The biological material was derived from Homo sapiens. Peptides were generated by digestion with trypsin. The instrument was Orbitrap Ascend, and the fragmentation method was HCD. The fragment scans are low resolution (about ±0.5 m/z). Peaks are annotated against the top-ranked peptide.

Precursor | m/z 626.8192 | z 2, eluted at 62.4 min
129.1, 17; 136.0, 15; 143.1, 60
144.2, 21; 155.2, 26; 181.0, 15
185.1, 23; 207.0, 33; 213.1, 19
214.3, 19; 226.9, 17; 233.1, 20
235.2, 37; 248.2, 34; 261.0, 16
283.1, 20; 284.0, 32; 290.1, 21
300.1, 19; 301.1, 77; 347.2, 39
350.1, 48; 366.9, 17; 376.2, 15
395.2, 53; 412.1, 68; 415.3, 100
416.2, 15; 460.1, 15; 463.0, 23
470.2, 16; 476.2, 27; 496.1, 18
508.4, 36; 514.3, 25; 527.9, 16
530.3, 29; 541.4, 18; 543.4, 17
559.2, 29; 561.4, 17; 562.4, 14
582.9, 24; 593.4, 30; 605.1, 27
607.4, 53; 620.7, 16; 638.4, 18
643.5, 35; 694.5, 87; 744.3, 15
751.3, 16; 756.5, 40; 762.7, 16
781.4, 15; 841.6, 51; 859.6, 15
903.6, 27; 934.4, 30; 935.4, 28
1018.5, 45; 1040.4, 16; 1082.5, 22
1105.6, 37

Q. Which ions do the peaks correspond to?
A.
- 155.2: y1 +K(+8)
- 415.3: y3 +PY
- 530.3: y4 +D
- 643.5: y5 +L
- 756.5: y6 +L
- 903.6: y7 +F
- 1018.5: y8 +D
- 1105.6: y9 +S
- 235.2: b2 +FS
- 350.1: b3 +D
- 300.1: y2-H2O
- 207.0: a2
- 136.0: imm Y
- 416.2: y3 M+1

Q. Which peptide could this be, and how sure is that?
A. FSDFLLDPYK(+8) (confidence 99%)

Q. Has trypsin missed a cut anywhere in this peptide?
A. No missed cleavages.

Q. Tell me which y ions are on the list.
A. y1, y3, y4, y5, y6, y7, y8 and y9.